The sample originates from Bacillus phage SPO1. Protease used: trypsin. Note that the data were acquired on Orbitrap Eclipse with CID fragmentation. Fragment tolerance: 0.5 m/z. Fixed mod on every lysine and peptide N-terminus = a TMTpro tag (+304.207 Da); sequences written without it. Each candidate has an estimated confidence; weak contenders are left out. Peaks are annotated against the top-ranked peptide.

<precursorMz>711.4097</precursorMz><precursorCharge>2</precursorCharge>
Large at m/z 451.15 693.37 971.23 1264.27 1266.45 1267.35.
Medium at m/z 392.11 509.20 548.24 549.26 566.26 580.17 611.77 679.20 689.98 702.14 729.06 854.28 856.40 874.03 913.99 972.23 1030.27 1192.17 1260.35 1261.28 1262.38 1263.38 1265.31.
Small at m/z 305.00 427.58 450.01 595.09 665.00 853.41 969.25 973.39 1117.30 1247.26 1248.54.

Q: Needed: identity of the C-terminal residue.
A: That is lysine (K).

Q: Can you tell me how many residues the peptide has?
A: Number of residues: 7.

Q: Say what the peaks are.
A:
ion	m/z
y2	566.26
y3	729.06
y6	1030.27
b1	392.11
b3	580.17
b4	693.37
b5	856.40
b6	971.23
y1 or a2	451.15
precursor-H2O^2	702.14
b6 isotope	972.23

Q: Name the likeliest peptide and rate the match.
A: SSTIYDK (confidence 0.95)

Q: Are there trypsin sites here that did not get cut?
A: Missed sites: 0.